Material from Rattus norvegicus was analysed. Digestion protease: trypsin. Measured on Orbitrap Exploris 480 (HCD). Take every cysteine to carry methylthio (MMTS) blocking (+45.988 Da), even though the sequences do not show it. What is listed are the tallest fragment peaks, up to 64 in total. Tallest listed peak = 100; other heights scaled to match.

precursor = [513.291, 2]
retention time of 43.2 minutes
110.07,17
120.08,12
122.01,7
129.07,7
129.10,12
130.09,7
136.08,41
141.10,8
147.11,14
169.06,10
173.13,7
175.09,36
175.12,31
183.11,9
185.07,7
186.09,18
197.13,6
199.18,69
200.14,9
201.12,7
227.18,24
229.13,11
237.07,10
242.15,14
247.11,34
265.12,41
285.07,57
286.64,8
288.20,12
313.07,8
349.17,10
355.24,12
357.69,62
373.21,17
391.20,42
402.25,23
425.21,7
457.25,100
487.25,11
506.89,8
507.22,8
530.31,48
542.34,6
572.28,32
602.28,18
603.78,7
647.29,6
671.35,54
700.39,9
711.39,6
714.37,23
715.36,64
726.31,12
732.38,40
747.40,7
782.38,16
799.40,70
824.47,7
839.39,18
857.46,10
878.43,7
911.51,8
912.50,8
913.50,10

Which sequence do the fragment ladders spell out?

Precursor record: m/z 513.291 | charge 2+ | neutral mass 1024.567 Da.

y series | from C-terminus | start H2O + H+ (19.018):
y1 175.12: +156.10 = R
y(n) 457.25: +282.13 = an unread stretch
y(n) 572.28: +115.03 = D
y(n) 671.35: +99.07 = V
y(n) 799.40: +128.05 = Q
Subtracting the last y ion from MH+: 226.17 = a mass that would fit L/I + L/I

b-ion series, N-terminus onward, starting at 1.007 (a proton):
b2 227.18: +226.17 = a mass that would fit L/I + L/I
b3 355.24: +128.06 = Q

What the steps support is <gap 226.17>QVD<gap 282.13>R; they leave the rest open.

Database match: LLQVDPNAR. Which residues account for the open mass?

The gap of 226.17 is LL, calculated 226.168.
The gap of 282.13 is PNA, calculated 282.133.
The peptide's calculated mass is 1024.567 Da.

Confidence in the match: very high
Marked peaks: 175.12 y1; 457.25 y4; 229.13 y4²⁺; 572.28 y5; 286.64 y5²⁺; 671.35 y6; 799.40 y7; 227.18 b2; 355.24 b3; 782.38 y7-NH3; 391.20 y7-H2O²⁺; 199.18 a2